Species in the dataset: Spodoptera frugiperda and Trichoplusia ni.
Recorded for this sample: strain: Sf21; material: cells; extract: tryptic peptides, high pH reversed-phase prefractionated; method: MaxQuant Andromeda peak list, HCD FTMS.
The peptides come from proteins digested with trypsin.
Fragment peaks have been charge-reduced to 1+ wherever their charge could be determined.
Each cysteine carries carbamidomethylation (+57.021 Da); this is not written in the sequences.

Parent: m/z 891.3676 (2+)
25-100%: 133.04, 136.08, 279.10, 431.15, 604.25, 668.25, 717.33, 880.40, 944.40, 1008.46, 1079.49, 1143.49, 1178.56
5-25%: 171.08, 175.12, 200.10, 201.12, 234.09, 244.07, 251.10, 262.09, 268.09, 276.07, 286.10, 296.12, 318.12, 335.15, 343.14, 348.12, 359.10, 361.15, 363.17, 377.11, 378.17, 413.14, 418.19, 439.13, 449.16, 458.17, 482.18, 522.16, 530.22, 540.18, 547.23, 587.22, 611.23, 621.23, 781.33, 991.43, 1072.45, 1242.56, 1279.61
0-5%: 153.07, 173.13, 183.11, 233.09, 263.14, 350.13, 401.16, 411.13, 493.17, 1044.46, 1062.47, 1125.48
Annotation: 175.12 (y1), 335.15 (y2), 482.18 (y3), 668.25 (y5), 781.33 (y6), 944.40 (y7), 1072.45 (y8), 1143.49 (y9), 1242.56 (y10), 279.10 (b2), 439.13 (b3), 540.18 (b4), 318.12 (y2-NH3), 418.19 (y3-CH4SO), 547.23 (y4-CH4SO), 604.25 (y5-CH4SO), 717.33 (y6-CH4SO), 880.40 (y7-CH4SO), 1008.46 (y8-CH4SO), 1079.49 (y9-CH4SO), 1125.48 (y9-H2O), 1178.56 (y10-CH4SO), 1279.61 (y11-CH4SO), 522.16 (b4-H2O), 621.23 (b5-H2O), 251.10 (a2), 411.13 (a3), 343.14 (internal-CTV-H2O), 359.10 (internal-DCT-H2O), 361.15 (internal-CTV), 363.17 (internal-AQY), 377.11 (internal-DCT), 133.04 (imm. C(cam)), 136.08 (imm. Y)
Best candidate: YDCTVAQYIGEM[Oxidation]CR (prob. 0.99)
Modified residues: oxidation on M12
Formula: C73H112N20O26S3
Monoisotopic mass: 1780.7219 Da
Mass error: -0.7 ppm
Backbone bonds with an ion: 11 of 13
Neutral mass: 1780.721 Da
Order not shown by the fragments: Y1-D2, G10-E11